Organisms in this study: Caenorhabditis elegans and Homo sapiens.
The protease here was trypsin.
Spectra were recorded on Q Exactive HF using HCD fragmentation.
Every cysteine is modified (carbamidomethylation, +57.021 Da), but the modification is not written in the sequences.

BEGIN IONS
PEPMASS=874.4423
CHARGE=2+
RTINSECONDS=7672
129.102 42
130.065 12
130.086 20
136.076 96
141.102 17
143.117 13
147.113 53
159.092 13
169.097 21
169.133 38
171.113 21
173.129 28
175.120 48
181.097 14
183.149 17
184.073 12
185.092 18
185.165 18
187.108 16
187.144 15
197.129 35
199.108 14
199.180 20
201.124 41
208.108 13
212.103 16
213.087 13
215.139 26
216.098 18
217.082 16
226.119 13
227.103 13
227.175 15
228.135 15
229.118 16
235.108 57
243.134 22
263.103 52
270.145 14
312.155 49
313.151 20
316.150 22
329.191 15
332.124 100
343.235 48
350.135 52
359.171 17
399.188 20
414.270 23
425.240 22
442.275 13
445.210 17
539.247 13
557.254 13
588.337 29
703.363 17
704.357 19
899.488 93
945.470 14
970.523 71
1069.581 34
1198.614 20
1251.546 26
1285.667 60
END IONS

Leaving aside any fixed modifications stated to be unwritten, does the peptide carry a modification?
No modification to report.

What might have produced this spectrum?
1) DFSISEVAPVDSSAPVK, high

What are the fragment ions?
332.124,b3-18
899.488,y9
970.523,y10
1285.667,y13
235.108,a2
147.113,y1
263.103,b2
350.135,b3
312.155,internal-PVD
343.235,y3
129.102,y1-18
201.124,internal-SI
169.133,internal-PV-28
197.129,internal-PV
1069.581,y11
588.337,y6
173.129,internal-SI-28
414.270,y4
316.150,internal-SEV
171.113,internal-VA
169.097,internal-AP
130.086,y1-17
399.188,internal-PVDS
141.102,internal-AP-28
445.210,b4-18
703.363,y7
217.082,internal-SE
229.118,internal-EV
143.117,internal-VA-28
557.254,internal-PVDSSA

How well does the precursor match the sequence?
Since the calculated m/z is 874.4411, the error works out to +1.4 ppm.

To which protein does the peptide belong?
JNK-interacting protein (unc-16, P34609, Caenorhabditis elegans), residues 795 to 811.

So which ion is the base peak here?
Peak at m/z 332.124, assigned b3-18: the first 3 residues (DFS), charge 1+ after loss of water.